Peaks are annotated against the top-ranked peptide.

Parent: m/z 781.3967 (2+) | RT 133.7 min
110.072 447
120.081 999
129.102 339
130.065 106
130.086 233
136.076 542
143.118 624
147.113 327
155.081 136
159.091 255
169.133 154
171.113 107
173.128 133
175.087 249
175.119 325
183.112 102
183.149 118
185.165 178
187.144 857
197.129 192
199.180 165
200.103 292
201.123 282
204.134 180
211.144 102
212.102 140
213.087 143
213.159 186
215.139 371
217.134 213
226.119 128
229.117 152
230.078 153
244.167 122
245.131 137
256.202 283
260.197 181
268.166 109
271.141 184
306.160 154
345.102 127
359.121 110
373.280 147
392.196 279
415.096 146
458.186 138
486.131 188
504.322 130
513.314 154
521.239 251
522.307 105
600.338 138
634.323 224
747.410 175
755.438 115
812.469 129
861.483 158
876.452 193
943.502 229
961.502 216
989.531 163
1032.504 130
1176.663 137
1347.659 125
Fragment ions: 129.10 (y1-H2O) | 130.09 (y1-NH3) | 147.11 (y1) | 187.14 (a2) | 197.13 (b2-H2O) | 215.14 (b2) | 359.12 (internal-NDE) | 392.20 (y3) | 521.24 (y4) | 634.32 (y5) | 747.41 (y6) | 876.45 (y7) | 989.53 (y8)
Peptide: TLNDELEIIEGM(cam)K - 70%
Measured neutral mass: 1560.779 Da

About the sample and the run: The biological material was derived from Mus musculus. Experimental condition: genotype: wild type. The proteins underwent trypsin digestion. Precursors were fragmented using HCD; instrument: Q Exactive Plus.